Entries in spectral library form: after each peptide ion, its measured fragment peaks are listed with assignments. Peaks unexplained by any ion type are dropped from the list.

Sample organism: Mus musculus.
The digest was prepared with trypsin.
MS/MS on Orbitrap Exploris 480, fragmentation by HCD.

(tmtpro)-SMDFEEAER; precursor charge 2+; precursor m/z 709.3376
120.08 , 18 = imm(F)
157.11 , 2 = y1-H2O
158.09 , 6 = y1-NH3
175.12 , 69 = y1
183.08 , 3 = EA-H2O internal
201.09 , 6 = EA internal
259.09 , 3 = EE internal
277.12 , 5 = FE internal
287.14 , 3 = y2-NH3
304.16 , 5 = y2
305.22 , 5 = cleaved tag
312.12 , 3 = EEA-H2O internal
330.13 , 3 = EEA internal
358.17 , 7 = y3-NH3
375.20 , 34 = y3
392.15 , 5 = DFE internal
392.25 , 9 = b1
406.16 , 3 = FEE internal
486.23 , 4 = y4-H2O
504.24 , 28 = y4
521.19 , 3 = DFEE internal
523.29 , 4 = b2
633.29 , 5 = y5
638.32 , 42 = b3
700.33 , 3 = parent-H2O++
757.39 , 3 = a4
763.33 , 3 = y6-NH3
780.36 , 100 = y6
785.39 , 20 = b4
878.36 , 4 = y7-NH3
886.44 , 5 = a5
895.39 , 6 = y7
914.43 , 22 = b5
1015.48 , 3 = a6
1026.43 , 8 = y8
1043.48 , 13 = b6
1114.51 , 5 = b7
Conf.: 99%

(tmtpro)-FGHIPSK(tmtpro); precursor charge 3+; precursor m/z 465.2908
120.08 , 15 = imm(F)
305.22 , 13 = cleaved tag
318.21 , 7 = y3++
323.69 , 10 = b3++
451.32 , 28 = y1
452.29 , 20 = b1
509.31 , 100 = b2
538.36 , 33 = y2
618.37 , 23 = a3
635.41 , 33 = y3
646.37 , 29 = b3
Conf.: 95%